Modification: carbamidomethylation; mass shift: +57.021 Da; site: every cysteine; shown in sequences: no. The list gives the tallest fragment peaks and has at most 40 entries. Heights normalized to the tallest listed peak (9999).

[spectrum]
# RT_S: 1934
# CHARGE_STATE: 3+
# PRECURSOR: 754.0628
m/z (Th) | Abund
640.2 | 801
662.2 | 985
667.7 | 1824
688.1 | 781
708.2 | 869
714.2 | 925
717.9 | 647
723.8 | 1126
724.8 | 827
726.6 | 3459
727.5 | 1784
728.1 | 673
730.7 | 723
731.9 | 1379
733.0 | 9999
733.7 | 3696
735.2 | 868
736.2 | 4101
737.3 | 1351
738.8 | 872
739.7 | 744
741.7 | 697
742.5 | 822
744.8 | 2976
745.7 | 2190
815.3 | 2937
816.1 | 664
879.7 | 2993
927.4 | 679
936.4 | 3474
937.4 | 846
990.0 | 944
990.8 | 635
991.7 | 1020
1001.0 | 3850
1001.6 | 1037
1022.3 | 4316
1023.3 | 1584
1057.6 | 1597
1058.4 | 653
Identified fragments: 662.2 y6, 815.3 y14 2+, 879.7 y15 2+, 936.4 y16 2+, 1001.0 y17 2+, 1022.3 b17 2+, 726.6 b12-H2O 2+
Interpretation: M[Oxidation]IEIEKPRIETIEISEDAK
Assignment confidence: very likely
Modified residues: oxidation on M1
Molecular formula: C97H166N24O35S
Calculated mass: 2259.1668 Da
Mass error: -0.1 ppm
Intensity explained: 30%
Cleavages seen: 6 of 18
From protein: DNA-directed RNA polymerase subunit alpha (rpoA, P66705)
Stretches of unproven order: M1-I2, K6-E13, I14-D17, A18-K19

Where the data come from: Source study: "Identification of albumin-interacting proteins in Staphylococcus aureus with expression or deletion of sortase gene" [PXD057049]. In terms of species, the sample is from Staphylococcus aureus. The protease used was trypsin. Instrument: LTQ Orbitrap Elite; fragmentation: CID. Low-resolution MS/MS; allow 0.5 m/z on fragment masses.